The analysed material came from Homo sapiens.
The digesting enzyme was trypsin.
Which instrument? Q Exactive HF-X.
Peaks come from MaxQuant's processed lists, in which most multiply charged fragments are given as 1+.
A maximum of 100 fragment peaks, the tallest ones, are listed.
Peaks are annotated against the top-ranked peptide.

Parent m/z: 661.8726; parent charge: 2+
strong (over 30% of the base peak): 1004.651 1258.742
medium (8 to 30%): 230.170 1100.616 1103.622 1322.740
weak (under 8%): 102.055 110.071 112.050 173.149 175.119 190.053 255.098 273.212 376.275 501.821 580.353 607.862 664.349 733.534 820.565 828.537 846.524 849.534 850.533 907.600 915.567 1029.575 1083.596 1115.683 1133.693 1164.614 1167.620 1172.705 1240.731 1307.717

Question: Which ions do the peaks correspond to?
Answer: imm. E 102.055; b_1 190.053; tag ion 230.170; b_2-CH4SO 255.098; y_1 376.275; y_2 733.534; y_3 820.565; y_4 907.600; y_5 1004.651; y_6-H2O 1115.683; y_6 1133.693; precursor 1322.740

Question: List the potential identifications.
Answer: (ac)-M(ox)EPSSK(tmt)K(tmt) (99%)

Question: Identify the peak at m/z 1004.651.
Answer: mz=1004.651; ion=y_5; description=the last 5 residues (PSSKK), charge 1+

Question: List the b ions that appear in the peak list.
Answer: b1.

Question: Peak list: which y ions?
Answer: y1, y2, y3, y4, y5 and y6.